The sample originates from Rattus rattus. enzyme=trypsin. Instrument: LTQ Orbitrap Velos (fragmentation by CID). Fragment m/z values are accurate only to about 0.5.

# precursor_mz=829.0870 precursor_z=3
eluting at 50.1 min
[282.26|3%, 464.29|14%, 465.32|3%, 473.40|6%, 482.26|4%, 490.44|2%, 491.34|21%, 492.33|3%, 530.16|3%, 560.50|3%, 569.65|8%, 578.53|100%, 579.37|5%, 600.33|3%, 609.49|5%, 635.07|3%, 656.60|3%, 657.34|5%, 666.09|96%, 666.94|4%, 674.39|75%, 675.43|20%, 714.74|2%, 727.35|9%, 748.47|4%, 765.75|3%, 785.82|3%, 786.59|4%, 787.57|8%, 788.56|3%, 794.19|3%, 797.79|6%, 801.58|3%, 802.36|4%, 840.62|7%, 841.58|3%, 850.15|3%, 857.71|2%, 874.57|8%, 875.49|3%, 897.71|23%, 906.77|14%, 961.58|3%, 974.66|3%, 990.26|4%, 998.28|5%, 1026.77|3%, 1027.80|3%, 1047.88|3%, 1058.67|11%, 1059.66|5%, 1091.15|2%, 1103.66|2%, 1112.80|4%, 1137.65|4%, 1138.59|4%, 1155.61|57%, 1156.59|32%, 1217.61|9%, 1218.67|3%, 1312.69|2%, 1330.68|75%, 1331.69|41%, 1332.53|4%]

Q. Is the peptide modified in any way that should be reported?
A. Yes, it has an iTRAQ 8-plex tag on the N-terminus.

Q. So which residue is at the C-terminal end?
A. R, arginine.

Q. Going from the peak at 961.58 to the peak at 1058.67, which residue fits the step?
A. Measured gap 97.09 versus residue mass 97.05: a match to proline (P).

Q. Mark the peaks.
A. b2 (491.34), b2 iso1 (492.33), a3 (560.50), y11 2+ (578.53), y12 2+ (635.07), y6-NH3 (657.34), b9 2+ (666.09), y6 (674.39), y6 iso1 (675.43), y7 (787.57), y7 iso1 (788.56), b13 2+ (850.15), y8 (874.57), y8 iso1 (875.49), b14-H2O 2+ (897.71), b14 2+ (906.77), y9 (961.58), b6 (974.66), y10 (1058.67), y10 iso1 (1059.66), b18 2+ (1112.80), y11-H2O (1137.65), y11 (1155.61), y11 iso1 (1156.59), b8 (1217.61), b8 iso1 (1218.67), b9-H2O (1312.69), b9 (1330.68), b9 iso1 (1331.69)

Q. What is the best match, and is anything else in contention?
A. (itraq8)-SVPQEEENLPPSSLPSNNSR
Conf.: secure
Alternatives: n/a

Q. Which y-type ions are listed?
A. y6, y7, y8, y9, y10, y11 and y12.

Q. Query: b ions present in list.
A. b2, b6, b8, b9, b13, b14 and b18.

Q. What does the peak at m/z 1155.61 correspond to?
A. The signal at m/z 1155.61 is annotated y11: the last 11 residues (PPSSLPSNNSR), charge 1+.

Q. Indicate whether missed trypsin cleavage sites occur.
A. Missed sites: 0.